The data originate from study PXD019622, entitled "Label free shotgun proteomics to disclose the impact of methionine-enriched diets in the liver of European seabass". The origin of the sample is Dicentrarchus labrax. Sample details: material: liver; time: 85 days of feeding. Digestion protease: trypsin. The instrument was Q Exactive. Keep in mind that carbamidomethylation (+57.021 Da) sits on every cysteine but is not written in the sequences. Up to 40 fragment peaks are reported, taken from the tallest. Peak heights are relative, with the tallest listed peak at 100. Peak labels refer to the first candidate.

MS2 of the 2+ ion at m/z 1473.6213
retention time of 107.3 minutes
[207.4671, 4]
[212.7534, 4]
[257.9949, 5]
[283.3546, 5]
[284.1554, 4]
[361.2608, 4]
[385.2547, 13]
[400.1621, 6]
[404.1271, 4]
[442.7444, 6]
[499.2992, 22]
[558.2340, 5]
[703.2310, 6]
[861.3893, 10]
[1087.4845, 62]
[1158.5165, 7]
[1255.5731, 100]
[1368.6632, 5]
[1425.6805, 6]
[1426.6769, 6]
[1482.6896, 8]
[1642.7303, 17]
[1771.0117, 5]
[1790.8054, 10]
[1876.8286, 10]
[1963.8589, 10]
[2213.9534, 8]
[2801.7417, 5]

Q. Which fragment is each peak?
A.
385.2547  y3
404.1271  b4
499.2992  y4
703.2310  internal PECSDN
861.3893  y7
1087.4845  y9
1158.5165  y10
1255.5731  y11
1368.6632  y12
1425.6805  y13
1426.6769  y13 M+1
1482.6896  y14
1642.7303  y15
1876.8286  y17
1963.8589  y18
2213.9534  y20

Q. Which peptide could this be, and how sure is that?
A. ADGCTVESYSSFCGGLPAPECSDNPLR, probability 99%

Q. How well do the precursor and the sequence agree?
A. m/z calculated: 1473.6206. Resulting error: +0.5 ppm.

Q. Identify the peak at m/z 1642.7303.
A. That's y15 at m/z 1642.7303, in other words the last 15 residues (CGGLPAPECSDNPLR), charge 1+.

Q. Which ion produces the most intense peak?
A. m/z 1255.5731 is y11: the last 11 residues (PAPECSDNPLR), charge 1+.